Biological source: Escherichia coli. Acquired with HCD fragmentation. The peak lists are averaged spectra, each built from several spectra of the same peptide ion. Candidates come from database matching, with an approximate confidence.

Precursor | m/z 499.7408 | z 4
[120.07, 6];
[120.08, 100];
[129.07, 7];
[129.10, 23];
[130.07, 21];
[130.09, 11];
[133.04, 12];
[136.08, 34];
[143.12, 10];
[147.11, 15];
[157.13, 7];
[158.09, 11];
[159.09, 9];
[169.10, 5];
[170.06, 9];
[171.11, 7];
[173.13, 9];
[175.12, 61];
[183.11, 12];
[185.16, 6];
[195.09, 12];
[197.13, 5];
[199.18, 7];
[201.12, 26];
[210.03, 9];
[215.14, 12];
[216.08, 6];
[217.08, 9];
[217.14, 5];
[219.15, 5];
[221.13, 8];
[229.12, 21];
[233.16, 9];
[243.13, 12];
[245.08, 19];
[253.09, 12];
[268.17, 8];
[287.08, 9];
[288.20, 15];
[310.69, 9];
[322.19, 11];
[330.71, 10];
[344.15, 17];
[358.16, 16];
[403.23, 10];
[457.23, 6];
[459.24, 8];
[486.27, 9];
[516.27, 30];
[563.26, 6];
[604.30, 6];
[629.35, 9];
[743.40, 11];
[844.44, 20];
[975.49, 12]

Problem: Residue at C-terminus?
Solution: It is arginine (R).

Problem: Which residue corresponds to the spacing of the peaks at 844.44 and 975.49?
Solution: Observed 131.05, residue mass 131.04, matched to methionine (M).

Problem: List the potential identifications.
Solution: {"IDEVFIGSC(cam)MTNIGHFR": 0.99}

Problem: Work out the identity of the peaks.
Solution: imm F (120.08); y1 (175.12); y4 (516.27); a2 (201.12); b2 (229.12); y7 (844.44); int(DE) (245.08); int(DEV) (344.15); b3 (358.16); int(GH) (195.09); y8 (975.49); imm C(cam) (133.04); y6 (743.40); y1-NH3 (158.09); y2 (322.19); int(IG-CO) (143.12); int(DE-CO) (217.08); y5 (629.35); y3 (459.24); int(IG) (171.11); b4 (457.23); b5 (604.30)

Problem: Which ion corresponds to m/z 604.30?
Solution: m/z 604.30 corresponds to b5, i.e. the first 5 residues (IDEVF), charge 1+.

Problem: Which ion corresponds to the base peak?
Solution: At m/z 120.08: imm F, corresponding to the immonium ion of phenylalanine.

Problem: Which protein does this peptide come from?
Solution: Aconitate hydratase B (acnB, P36683), residues 702 to 718.